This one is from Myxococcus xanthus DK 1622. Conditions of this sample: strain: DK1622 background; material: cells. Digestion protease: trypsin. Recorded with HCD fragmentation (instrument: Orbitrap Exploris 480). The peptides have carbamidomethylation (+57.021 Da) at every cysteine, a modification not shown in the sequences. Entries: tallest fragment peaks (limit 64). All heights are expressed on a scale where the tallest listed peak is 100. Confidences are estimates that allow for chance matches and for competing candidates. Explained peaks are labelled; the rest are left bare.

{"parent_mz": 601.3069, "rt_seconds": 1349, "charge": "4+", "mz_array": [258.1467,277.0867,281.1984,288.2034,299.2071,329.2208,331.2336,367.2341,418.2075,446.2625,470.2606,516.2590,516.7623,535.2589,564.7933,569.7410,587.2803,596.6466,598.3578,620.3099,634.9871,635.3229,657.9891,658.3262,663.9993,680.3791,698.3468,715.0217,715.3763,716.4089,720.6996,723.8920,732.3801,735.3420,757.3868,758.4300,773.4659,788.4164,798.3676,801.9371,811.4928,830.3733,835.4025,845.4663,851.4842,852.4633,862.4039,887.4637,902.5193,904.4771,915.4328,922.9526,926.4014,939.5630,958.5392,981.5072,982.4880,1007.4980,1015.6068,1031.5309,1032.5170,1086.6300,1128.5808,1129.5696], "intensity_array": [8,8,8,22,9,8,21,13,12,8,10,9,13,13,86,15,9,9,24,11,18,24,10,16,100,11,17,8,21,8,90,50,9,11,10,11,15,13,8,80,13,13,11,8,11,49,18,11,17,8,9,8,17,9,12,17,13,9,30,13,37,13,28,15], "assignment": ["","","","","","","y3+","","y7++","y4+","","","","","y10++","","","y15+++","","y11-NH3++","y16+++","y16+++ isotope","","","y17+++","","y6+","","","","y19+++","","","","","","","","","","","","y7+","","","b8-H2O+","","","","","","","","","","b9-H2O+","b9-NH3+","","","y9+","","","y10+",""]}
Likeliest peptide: ELGLSDRVEFQPPVHHDDLAK [99%]
Modifications: none | Chemical formula: C106H164N30O34 | Bond coverage: 10 of 20 | Measured neutral mass: 2401.198 Da | Residues whose order the peaks leave open: E1-L2, G3-L4, R7-Q11, P13-V14, H16-D17, L19-K21
Looks chimeric with: VTGVSCLFGGVKPPEKK/3 at m/z 601.67, with b3+ 258.15, y5+ 598.36, y9+ 939.56, y10+ 1086.63